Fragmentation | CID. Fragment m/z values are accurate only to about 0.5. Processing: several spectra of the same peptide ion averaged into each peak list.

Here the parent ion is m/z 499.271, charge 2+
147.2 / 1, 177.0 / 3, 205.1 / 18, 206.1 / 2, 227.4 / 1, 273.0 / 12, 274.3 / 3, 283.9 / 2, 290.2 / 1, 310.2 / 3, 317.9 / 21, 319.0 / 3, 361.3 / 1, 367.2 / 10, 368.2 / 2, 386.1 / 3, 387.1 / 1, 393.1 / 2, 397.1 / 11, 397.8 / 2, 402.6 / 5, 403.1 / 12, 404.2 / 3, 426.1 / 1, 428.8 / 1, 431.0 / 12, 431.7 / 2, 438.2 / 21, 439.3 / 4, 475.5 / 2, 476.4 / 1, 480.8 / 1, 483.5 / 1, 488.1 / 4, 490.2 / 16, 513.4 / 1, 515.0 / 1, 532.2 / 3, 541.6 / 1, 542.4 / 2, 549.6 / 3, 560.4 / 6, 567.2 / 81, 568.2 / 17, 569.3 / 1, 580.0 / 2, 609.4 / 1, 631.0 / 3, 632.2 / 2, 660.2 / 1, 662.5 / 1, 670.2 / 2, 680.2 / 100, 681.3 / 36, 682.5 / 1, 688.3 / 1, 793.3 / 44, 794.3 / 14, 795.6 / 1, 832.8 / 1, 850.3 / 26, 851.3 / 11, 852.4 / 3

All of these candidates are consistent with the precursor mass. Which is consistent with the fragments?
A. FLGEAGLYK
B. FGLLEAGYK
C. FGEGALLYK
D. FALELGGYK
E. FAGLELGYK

B fits best. b and y ions that find a matching peak: 8 for A, 17 for B, 9 for C, 8 for D and 10 for E.

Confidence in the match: 99%
Assigned peaks:
680.2 → y6
567.2 → y5
793.3 → y7
681.3 → y6 M+1
850.3 → y8
317.9 → b3
438.2 → y4
205.1 → b2
568.2 → y5 M+1
490.2 → precursor-H2O^2
794.3 → y7 M+1
431.0 → b4
403.1 → a4
397.1 → y7^2
367.2 → y3
560.4 → b5
439.3 → y4 M+1
310.2 → y2
177.0 → a2
532.2 → a5
368.2 → y3 M+1
670.2 → b7-H2O